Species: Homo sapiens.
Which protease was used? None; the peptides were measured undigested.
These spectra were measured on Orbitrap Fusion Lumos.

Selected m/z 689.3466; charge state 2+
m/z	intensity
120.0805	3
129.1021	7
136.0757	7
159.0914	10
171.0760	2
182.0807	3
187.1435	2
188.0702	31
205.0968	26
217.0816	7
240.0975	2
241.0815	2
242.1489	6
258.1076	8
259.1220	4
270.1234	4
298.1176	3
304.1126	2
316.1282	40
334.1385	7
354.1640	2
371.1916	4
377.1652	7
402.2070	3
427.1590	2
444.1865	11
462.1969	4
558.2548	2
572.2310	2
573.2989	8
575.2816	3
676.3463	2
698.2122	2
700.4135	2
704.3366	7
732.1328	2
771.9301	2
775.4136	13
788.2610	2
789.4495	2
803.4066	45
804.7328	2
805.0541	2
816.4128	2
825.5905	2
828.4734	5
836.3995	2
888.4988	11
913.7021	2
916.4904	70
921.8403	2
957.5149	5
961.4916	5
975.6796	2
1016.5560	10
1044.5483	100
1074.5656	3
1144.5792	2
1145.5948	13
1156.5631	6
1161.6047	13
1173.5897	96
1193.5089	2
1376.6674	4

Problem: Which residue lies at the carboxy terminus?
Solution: The residue is tryptophan (W).

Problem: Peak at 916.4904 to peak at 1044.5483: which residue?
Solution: The gap equals 128.0579 and corresponds to glutamine (Q), which has a residue mass of 128.0586.

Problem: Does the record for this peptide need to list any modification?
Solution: None to report.

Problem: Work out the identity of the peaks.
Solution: 205.0968 y1; 334.1385 y2; 462.1969 y3; 575.2816 y4; 961.4916 y7; 1074.5656 y8; 1161.6047 y9; 217.0816 b2; 304.1126 b3; 573.2989 b5; 704.3366 b6; 803.4066 b7; 402.2070 b7++; 916.4904 b8; 1044.5483 b9; 1173.5897 b10; 316.1282 y2-H2O; 444.1865 y3-H2O; 558.2548 y4-NH3; 1144.5792 y9-NH3; 1156.5631 b10-NH3; 676.3463 a6; 775.4136 a7; 888.4988 a8; 1016.5560 a9; 1145.5948 a10; 240.0975 internal QE-H2O; 242.1489 internal LQ; 258.1076 internal QE; 371.1916 internal LQE; 159.0914 imm. W

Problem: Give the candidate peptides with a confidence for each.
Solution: SESLRMVLQEW
Assignment confidence: confident

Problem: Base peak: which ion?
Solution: m/z 1044.5483 is assigned as b9, that is, the first 9 residues (SESLRMVLQ), charge 1+.

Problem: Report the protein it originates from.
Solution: BLOC-2 complex member HPS5 (HPS5, Q9UPZ3), residues 633 to 643.

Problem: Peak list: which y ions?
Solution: y1, y2, y3, y4, y7, y8 and y9.

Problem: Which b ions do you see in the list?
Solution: b2, b3, b5, b6, b7, b8, b9 and b10.